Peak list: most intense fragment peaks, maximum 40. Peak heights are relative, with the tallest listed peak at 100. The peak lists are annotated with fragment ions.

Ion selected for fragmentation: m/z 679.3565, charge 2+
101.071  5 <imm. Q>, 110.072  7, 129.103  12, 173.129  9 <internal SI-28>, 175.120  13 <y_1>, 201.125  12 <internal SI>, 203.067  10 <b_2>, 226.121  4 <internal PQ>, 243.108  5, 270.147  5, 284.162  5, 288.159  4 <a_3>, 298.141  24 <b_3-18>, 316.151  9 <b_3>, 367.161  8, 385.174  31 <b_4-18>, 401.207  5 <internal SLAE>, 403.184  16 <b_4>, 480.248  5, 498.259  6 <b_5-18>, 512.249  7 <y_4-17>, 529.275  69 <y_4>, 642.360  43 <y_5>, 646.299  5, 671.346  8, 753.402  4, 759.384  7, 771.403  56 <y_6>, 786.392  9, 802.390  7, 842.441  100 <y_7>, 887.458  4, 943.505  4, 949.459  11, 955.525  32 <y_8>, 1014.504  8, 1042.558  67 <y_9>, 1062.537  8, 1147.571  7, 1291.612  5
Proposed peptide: DSISLAELPQER - 99%
Calculated mass: 1356.6885 Da
Precursor error: +7.3 ppm
Taxon: Acididesulfobacillus acetoxydans
Observed mass: 1356.698 Da

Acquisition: Sample from Acididesulfobacillus acetoxydans. The sample: strain: DSM 29876; material: cells; medium: anoxic basal medium with glycerol and yeast extract; time: mid-exponential phase; treatment: nitrate as electron acceptor (20 mM nitrate). Proteolysis: trypsin. For these measurements the instrument was Orbitrap Exploris 480 and fragmentation was done by HCD.